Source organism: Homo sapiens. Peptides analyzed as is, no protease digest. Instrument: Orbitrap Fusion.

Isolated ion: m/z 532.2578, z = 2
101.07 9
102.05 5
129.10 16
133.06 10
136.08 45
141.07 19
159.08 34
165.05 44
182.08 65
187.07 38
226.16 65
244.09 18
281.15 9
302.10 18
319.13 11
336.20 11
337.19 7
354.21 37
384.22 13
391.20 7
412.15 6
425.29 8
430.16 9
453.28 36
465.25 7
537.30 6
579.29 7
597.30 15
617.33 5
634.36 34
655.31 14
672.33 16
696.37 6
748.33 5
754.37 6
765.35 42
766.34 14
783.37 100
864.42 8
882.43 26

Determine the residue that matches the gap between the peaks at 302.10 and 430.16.
The gap is 128.06, which matches glutamine (Q), residue mass 128.06.

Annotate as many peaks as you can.
- 182.08: y1
- 281.15: y2
- 537.30: y4
- 634.36: y5
- 187.07: b2
- 302.10: b3
- 430.16: b4
- 655.31: b6
- 783.37: b7
- 882.43: b8
- 391.20: y3-H2O
- 617.33: y5-NH3
- 412.15: b4-H2O
- 765.35: b7-H2O
- 766.34: b7-NH3
- 864.42: b8-H2O
- 159.08: a2
- 226.16: int PK
- 244.09: int DQ
- 354.21: int QPK
- 453.28: int PKQV
- 102.05: E immonium
- 136.08: Y immonium

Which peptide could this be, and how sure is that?
* GEDQPKQVY, almost certain, 99%

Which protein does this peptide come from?
Heat shock 70 kDa protein 4L (HSPA4L, O95757), residues 666 to 674 (shared; other genes: 1).

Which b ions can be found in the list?
b2, b3, b4, b6, b7 and b8.

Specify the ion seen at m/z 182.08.
The peak at m/z 182.08 is assigned to y1, which represents the last residue (Y), charge 1+.

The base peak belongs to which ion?
Ion: b7. m/z: 783.37. Corresponds to the first 7 residues (GEDQPKQ), charge 1+.